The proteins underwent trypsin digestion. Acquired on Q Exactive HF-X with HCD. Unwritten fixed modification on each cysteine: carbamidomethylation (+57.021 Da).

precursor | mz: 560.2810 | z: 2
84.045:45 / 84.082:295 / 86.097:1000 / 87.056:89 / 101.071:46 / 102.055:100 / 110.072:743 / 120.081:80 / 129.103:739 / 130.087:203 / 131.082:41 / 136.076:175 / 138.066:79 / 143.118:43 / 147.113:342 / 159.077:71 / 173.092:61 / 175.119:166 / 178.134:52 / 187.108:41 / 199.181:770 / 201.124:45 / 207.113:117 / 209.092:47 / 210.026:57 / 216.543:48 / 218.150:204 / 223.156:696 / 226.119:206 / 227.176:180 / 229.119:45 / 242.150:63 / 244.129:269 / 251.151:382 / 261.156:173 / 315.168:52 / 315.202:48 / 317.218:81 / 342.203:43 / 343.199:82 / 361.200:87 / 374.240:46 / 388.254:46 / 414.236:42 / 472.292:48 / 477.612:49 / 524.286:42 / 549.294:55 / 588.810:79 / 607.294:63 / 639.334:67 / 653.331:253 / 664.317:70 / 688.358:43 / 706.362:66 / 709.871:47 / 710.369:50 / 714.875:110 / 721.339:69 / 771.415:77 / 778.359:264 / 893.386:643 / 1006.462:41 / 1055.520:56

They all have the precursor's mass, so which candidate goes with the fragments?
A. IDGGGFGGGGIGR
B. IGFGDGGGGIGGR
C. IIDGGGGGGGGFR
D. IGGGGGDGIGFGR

C
Matched b and y ion counts: 3 for A, 2 for B, 9 for C and 2 for D.

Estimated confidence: 0.99
Peak identities: y1+ = 175.119 | y7+ = 607.294 | y8+ = 664.317 | y9+ = 721.339 | y10+ = 778.359 | y11+ = 893.386 | y12+ = 1006.462 | b2+ = 227.176 | b3+ = 342.203 | y3-H2O+ = 361.200 | a2+ = 199.181 | immonium L/I = 86.097 | immonium F = 120.081